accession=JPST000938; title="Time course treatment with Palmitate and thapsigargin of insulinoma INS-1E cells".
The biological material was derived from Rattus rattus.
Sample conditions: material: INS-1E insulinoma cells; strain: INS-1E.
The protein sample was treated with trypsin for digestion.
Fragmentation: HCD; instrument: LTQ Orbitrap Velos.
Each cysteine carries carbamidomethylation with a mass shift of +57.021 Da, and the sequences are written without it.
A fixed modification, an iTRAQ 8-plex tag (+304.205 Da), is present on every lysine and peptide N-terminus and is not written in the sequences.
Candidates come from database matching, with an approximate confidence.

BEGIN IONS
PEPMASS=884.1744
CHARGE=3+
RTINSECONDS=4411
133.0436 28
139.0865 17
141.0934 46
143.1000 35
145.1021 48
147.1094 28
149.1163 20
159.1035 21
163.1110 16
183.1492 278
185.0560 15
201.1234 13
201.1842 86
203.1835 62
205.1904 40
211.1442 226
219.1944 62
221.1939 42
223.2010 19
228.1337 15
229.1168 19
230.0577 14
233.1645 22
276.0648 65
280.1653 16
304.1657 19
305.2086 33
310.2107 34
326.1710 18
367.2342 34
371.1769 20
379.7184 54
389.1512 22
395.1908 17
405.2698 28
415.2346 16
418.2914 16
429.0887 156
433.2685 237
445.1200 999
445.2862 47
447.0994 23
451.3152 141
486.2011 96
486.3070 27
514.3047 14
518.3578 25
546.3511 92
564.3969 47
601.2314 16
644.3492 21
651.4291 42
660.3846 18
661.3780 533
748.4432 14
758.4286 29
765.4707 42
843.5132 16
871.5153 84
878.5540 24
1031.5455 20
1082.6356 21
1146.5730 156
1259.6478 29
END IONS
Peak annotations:
| m/z | ion |
|---|---|
| 451.3152 | y1 +K |
| 564.3969 | y2 +L |
| 651.4291 | y3 +S |
| 765.4707 | y4 +N |
| 878.5540 | y5 +I |
| 1082.6356 | y7 +GF |
| 433.2685 | b1 +Q |
| 546.3511 | b2 +L |
| 661.3780 | b3 +D |
| 758.4286 | b4 +P |
| 871.5153 | b5 +L |
| 1031.5455 | b6 +C |
| 1146.5730 | b7 +D |
| 1259.6478 | b8 +I |
| 748.4432 | y4-NH3 |
| 644.3492 | b3-NH3 |
| 405.2698 | a1 |
| 518.3578 | a2 |
| 843.5132 | a5 |
| 304.1657 | int VGF |
| 310.2107 | int PLV |
| 326.1710 | int LDP |
| 367.2342 | int PLVG |
| 371.1769 | int PLC |
| 389.1512 | int LCD |
| 486.2011 | int DPLC |
| 514.3047 | int PLVGF |
| 133.0436 | immonium C(cam) |
| 305.2086 | intact tag |
Best match: QLDPLCDIPLVGFINSLK (confidence 0.99)
PTMs: only the fixed ones; Formula: C107[13C]14H200N28[15N]2O33S; Calculated mass: 2649.5025 Da; Precursor mass error: -0.4 ppm; Explained intensity: 42%; Precursor neutral mass: 2649.501 Da; Order taken from the database: P9-V11, G12-F13